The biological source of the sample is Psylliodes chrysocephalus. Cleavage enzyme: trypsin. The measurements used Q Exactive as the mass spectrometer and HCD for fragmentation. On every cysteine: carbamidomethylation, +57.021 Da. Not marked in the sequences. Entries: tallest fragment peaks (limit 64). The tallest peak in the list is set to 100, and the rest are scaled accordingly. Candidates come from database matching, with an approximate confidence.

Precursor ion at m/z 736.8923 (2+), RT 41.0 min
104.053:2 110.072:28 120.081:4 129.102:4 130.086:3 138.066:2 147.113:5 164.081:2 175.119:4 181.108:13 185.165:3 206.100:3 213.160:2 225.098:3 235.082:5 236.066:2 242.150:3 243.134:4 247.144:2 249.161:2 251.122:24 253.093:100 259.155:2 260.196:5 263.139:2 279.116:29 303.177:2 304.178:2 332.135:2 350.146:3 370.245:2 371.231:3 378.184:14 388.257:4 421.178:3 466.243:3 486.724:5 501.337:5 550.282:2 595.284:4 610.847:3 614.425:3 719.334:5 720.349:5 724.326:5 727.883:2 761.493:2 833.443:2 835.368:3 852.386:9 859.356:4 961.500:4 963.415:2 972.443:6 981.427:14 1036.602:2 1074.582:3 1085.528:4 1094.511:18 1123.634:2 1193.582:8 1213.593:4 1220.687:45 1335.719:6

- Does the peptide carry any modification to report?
  No, none to report.

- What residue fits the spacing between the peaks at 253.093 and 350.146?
  The gap equals 97.053 and corresponds to proline (P), which has a residue mass of 97.053.

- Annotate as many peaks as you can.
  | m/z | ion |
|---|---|
| 147.11 | y1 |
| 260.20 | y2 |
| 388.26 | y3 |
| 501.34 | y4 |
| 614.43 | y5 |
| 761.49 | y6 |
| 1036.60 | y9 |
| 1123.63 | y10 |
| 1220.69 | y11 |
| 610.85 | y11++ |
| 1335.72 | y12 |
| 253.09 | b2 |
| 350.15 | b3 |
| 859.36 | b8 |
| 972.44 | b9 |
| 486.72 | b9++ |
| 1085.53 | b10 |
| 1213.59 | b11 |
| 129.10 | y1-H2O |
| 130.09 | y1-NH3 |
| 370.25 | y3-H2O |
| 371.23 | y3-NH3 |
| 235.08 | b2-H2O |
| 332.14 | b3-H2O |
| 421.18 | b8-H2O++ |
| 225.10 | a2 |
| 727.88 | parent-H2O++ |
| 242.15 | int. LQ |
| 110.07 | imm(H) |
| 120.08 | imm(F) |

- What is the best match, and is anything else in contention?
  1. HDPSSSTFLLQIK | firm

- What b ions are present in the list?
  b2, b3, b8, b9, b10 and b11.

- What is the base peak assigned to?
  m/z 253.093 is labelled b2, which refers to the first 2 residues (HD), charge 1+.

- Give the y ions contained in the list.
  y1, y2, y3, y4, y5, y6, y9, y10, y11 and y12.

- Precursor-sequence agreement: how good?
  Using the theoretical m/z of 736.8908, one obtains an error of +2.0 ppm.